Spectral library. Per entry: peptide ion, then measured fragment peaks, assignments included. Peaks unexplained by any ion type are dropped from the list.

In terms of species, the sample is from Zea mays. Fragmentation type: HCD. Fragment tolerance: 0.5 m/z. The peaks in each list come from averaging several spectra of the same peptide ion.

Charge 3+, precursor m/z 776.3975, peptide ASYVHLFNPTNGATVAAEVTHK
> 755.52  100 y7
> 932.50  85 b8
> 955.65  60 y9
> 684.45  52 y6
> 854.61  47 y8
> 933.53  37 b8+i
> 671.48  36 b6
> 1197.69  36 y12
> 756.50  35 y7+i
> 818.53  33 b7
> 651.58  31 b12(2+)
> 385.32  27 y3
> 1083.67  26 y11
> 484.36  26 y4
> 284.24  25 y2
> 558.34  25 b5
> 956.63  24 y9+i
> 613.52  24 y5
> 728.59  18 b14-H2O(2+)
> 304.20  17 b3-H2O
> 266.21  17 y2-H2O
> 642.61  16 b12-H2O(2+)
> 1198.70  15 y12+i
> 1026.64  14 y10
> 685.51  14 y6+i
> 855.62  13 y8+i
> 737.59  13 b14(2+)
> 819.48  13 b7+i
Match confidence: confident, 99%

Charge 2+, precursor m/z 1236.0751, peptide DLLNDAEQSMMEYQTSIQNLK
> 702.53  100 y6
> 1094.69  95 y9
> 229.15  92 b2
> 803.57  91 y7
> 1354.75  87 y11
> 502.41  84 y4
> 1223.70  80 y10
> 1572.81  79 y13
> 931.61  68 y8
> 374.32  63 y3
> 1355.78  62 y11+i
> 615.44  59 y5
> 1485.81  51 y12
> 1224.71  44 y10+i
> 642.44  37 b6
> 1486.79  35 y12+i
> 771.49  34 b7
> 754.43  33 b7-NH3
> 932.61  31 y8+i
> 554.38  30 b5-NH3
> 571.34  29 b5
> 503.37  28 y4+i
> 456.34  25 b4
> 543.37  21 a5
> 1829.82  19 y15
Match confidence: confident, 99%